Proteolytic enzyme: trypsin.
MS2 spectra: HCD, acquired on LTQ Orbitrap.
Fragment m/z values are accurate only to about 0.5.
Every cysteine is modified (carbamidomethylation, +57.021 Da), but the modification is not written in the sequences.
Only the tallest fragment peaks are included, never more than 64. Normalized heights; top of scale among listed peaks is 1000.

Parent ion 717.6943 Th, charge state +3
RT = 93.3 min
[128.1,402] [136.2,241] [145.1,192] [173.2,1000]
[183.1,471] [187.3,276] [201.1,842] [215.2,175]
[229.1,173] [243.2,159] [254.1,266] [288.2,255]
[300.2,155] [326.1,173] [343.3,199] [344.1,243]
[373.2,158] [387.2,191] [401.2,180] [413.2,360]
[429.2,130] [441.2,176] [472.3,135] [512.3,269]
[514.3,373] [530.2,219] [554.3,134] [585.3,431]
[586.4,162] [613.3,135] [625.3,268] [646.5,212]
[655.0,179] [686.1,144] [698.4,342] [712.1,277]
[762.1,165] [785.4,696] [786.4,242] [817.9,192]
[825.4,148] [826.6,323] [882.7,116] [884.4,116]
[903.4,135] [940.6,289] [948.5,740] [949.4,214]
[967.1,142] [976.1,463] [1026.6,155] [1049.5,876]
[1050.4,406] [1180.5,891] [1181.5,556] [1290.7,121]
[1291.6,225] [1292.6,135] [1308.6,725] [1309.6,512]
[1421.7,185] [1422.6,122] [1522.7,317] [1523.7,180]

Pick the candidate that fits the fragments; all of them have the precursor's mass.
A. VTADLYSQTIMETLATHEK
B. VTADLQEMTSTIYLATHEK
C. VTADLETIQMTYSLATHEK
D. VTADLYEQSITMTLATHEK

Answer: C
b and y ions with a match: 13 for A, 14 for B, 20 for C and 11 for D.

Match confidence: 99%
Assigned peaks:
m/z 136.2: Y immonium
m/z 173.2: a2
m/z 183.1: b2-H2O
m/z 201.1: b2
m/z 254.1: b3-H2O
m/z 387.2: b4
m/z 413.2: y3
m/z 472.3: a5
m/z 514.3: y4
m/z 585.3: y5
m/z 586.4: y5 13C
m/z 655.0: y11²⁺
m/z 698.4: y6
m/z 762.1: y13²⁺
m/z 785.4: y7
m/z 786.4: y7 13C
m/z 825.4: b8-H2O
m/z 826.6: y14²⁺
m/z 940.6: y16²⁺
m/z 948.5: y8
m/z 949.4: y8 13C
m/z 967.1: y17-H2O²⁺
m/z 976.1: y17²⁺
m/z 1026.6: y18²⁺
m/z 1049.5: y9
m/z 1050.4: y9 13C
m/z 1180.5: y10
m/z 1181.5: y10 13C
m/z 1291.6: y11-NH3
m/z 1292.6: y11-NH3 13C
m/z 1308.6: y11
m/z 1309.6: y11 13C
m/z 1421.7: y12
m/z 1422.6: y12 13C
m/z 1522.7: y13
m/z 1523.7: y13 13C